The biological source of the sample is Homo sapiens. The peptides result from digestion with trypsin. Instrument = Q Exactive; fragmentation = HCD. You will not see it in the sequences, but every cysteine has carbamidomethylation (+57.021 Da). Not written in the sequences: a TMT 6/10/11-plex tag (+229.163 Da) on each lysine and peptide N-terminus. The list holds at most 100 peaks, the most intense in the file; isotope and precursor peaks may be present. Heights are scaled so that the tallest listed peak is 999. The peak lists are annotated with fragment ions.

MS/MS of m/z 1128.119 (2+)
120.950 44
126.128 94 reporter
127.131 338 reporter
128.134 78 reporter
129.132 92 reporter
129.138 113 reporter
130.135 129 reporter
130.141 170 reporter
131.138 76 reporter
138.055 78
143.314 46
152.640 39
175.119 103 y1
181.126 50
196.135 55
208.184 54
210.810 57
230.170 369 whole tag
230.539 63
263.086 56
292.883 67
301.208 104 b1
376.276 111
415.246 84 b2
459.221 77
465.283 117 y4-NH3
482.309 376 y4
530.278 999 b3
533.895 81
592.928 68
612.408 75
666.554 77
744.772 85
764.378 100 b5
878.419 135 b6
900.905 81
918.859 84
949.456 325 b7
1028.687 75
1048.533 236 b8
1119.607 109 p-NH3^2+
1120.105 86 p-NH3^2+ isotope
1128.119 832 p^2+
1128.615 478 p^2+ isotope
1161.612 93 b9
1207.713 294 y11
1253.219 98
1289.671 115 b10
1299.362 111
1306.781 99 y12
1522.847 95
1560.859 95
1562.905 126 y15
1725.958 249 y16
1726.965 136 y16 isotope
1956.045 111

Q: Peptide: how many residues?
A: 19 residues in total.

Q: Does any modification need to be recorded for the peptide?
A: No reportable modification.

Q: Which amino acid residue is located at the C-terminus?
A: Arginine, written R.

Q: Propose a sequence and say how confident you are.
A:
1. ANDYANAVLQALSNVPPLR: 0.99

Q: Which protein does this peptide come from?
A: Ubiquitin carboxyl-terminal hydrolase 39 (USP39, Q53GS9), residues 232 to 250.

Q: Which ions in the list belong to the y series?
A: y1, y4, y11, y12, y15 and y16.